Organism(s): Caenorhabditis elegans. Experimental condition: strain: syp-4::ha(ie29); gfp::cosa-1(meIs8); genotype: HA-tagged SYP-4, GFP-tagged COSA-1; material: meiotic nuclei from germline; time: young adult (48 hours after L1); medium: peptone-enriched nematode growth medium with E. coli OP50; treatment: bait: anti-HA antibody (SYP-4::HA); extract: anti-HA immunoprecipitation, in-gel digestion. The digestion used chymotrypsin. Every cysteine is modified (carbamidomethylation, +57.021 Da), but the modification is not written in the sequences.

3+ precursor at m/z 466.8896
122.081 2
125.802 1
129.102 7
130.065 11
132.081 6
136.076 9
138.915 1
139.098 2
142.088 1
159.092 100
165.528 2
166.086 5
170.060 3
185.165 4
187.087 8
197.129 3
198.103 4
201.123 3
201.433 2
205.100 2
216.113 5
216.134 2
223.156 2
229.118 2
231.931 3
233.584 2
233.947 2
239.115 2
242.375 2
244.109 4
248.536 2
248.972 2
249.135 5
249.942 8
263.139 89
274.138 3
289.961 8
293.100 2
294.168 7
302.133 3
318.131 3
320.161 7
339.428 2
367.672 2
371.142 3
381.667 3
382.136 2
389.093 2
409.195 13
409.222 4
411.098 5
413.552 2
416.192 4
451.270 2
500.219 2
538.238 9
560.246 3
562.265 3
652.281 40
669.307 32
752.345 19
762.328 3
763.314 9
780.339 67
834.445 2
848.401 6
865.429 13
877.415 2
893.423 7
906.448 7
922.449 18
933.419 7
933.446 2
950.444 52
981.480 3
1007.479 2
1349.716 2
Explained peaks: 159.092 [imm. W] | 166.086 [y1] | 205.100 [b3^2] | 216.113 [internal GW-CO] | 244.109 [internal GW] | 263.139 [y2] | 294.168 [b2] | 318.131 [b5-NH3^2] | 381.667 [b6-H2O^2] | 382.136 [internal HDE] | 409.195 [b3] | 538.238 [b4] | 652.281 [b5] | 752.345 [a6] | 762.328 [b6-H2O] | 763.314 [b6-NH3] | 780.339 [b6] | 865.429 [a7] | 893.423 [b7] | 922.449 [a8] | 933.419 [b8-NH3] | 950.444 [b8]
Proposed sequence: RHDENQLGWPF
Posterior probability: 0.99
PTMs: none; Elemental formula: C63H87N19O18; Protein match: G domain-containing protein (C18B2.5, H2KYV3); Protein positions: 572-582; Neutral mass: 1397.647 Da